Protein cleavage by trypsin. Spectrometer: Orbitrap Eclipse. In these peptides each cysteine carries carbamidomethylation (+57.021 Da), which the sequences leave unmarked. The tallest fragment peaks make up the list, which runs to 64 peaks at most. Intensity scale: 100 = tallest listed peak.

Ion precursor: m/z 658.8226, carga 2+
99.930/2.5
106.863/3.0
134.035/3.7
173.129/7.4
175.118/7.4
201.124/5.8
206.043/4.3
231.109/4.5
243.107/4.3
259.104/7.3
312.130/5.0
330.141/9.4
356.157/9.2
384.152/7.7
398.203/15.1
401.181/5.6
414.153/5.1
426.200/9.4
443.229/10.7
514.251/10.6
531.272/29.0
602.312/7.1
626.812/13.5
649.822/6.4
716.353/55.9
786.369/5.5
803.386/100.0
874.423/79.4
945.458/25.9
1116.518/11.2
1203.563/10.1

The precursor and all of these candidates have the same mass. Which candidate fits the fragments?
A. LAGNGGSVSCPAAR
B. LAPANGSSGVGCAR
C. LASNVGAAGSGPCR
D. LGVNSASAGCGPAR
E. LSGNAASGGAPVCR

E. Compare the matched b and y ions: 2 for A, 2 for B, 2 for C, 2 for D and 12 for E.

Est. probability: 0.99
Identified fragments: 173.129 is a2, 175.118 is y1, 201.124 is b2, 259.104 is int. SGN, 330.141 is int. SGNA, 426.200 is b5-NH3, 443.229 is b5, 514.251 is y4-NH3, 531.272 is y4, 602.312 is y5, 649.822 is precursor-H2O^2+, 716.353 is y7, 786.369 is b10, 803.386 is y8, 874.423 is y9, 945.458 is y10, 1116.518 is y12, 1203.563 is y13